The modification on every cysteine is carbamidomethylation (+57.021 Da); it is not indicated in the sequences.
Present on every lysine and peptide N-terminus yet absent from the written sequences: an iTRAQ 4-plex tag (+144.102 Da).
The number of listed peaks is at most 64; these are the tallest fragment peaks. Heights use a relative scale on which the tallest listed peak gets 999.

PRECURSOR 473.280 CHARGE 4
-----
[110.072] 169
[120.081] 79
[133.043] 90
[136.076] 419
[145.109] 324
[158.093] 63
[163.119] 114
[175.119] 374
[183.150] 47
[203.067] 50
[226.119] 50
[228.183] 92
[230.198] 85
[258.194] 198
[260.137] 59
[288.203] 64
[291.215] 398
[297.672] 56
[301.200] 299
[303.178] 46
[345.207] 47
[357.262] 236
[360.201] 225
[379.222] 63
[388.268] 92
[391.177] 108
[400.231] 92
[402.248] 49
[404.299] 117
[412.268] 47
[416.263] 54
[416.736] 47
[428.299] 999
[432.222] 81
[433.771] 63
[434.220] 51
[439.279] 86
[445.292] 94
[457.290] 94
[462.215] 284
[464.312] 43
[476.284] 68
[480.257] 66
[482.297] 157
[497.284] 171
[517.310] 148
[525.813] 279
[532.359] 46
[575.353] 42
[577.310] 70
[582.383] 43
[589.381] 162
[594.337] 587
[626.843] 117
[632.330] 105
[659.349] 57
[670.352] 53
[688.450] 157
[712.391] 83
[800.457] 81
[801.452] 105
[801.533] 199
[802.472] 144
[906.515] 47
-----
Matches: {"IVAPISDSPKPPPQR": "firm"}
Modified residues: only the fixed ones
Elemental formula: C80[13C]6H144N22[15N]2O23
Share of listed intensity explained: 47%
Bonds covered: 12 of 14
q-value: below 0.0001
Protein's organism: Mus musculus
Neutral mass: 1889.091 Da
Marked peaks:
- b3, 428.299
- y5, 594.337
- y1, 175.119
- intact tag, 145.109
- y8^2, 525.813
- b2, 357.262
- b1, 258.194
- y4, 497.284
- y7^2, 482.297
- y10^2, 626.843
- int(SPK), 457.290
- y3, 400.231
- int(SPK-H2O), 439.279
- a1, 230.198
- y5-NH3, 577.310
- y4-NH3, 480.257
- y6^2, 433.771
- y1-NH3, 158.093
- y5^2, 297.672
- int(PQ), 226.119
- int(SD), 203.067
- y2, 303.178

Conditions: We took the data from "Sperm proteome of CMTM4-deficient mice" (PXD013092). Sample species: Mus musculus. Sample details: material: sperm; itraq mix: Cmtm4 knockout and wild type. Proteolytic enzyme: trypsin. Mass spectrometer used: Q Exactive.